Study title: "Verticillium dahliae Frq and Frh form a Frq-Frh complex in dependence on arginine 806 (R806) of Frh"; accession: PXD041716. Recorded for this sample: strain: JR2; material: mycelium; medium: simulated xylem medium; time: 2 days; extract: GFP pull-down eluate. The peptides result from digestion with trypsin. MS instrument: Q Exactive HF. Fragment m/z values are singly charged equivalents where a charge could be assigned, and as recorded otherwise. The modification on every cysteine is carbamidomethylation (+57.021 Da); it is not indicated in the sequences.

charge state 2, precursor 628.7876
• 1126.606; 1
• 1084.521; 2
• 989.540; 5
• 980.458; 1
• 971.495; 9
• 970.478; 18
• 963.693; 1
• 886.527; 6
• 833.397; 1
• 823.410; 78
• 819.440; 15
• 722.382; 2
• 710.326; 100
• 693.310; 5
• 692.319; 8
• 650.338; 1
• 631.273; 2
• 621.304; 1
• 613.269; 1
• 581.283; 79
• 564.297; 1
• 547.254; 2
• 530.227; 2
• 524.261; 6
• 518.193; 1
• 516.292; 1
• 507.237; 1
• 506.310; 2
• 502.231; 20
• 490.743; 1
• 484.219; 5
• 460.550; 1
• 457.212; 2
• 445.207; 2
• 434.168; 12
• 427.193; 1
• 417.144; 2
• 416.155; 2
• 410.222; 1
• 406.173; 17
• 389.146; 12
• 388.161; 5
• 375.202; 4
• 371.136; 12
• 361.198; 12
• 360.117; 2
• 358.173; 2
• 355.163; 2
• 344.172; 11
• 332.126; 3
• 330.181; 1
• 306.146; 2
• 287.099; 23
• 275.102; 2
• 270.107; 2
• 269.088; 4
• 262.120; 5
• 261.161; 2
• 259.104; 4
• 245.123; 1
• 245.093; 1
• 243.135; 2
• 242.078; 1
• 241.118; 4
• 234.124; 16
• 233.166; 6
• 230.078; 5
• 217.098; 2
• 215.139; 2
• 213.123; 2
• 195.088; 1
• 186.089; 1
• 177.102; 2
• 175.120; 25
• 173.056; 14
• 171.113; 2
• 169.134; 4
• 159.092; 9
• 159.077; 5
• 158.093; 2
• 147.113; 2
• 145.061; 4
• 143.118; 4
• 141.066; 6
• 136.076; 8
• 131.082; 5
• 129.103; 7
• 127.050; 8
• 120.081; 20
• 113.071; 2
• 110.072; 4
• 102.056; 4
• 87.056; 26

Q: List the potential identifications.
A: {"GDNFLEGYWR": "99%"}

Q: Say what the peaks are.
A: 175.120: y(1), 361.198: y(2), 524.261: y(3), 581.283: y(4), 710.326: y(5), 823.410: y(6), 970.478: y(7), 1084.521: y(8), 173.056: b(2), 287.099: b(3), 434.168: b(4), 547.254: b(5), 158.093: y(1)-NH3, 344.172: y(2)-NH3, 507.237: y(3)-NH3, 692.319: y(5)-H2O, 269.088: b(3)-H2O, 416.155: b(4)-H2O, 417.144: b(4)-NH3, 530.227: b(5)-NH3, 145.061: a(2), 259.104: a(3), 406.173: a(4), 215.139: internal LE-CO, 230.078: internal DN, 233.166: internal FL-CO, 234.124: internal NF-CO, 243.135: internal LE, 261.161: internal FL, 262.120: internal NF, 375.202: internal NFL, 87.056: imm. N, 102.056: imm. E, 120.081: imm. F, 136.076: imm. Y, 159.092: imm. W

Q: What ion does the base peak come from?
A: m/z 710.326 represents y(5), namely the last 5 residues (EGYWR), charge 1+.

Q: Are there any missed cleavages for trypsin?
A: No missed cleavages.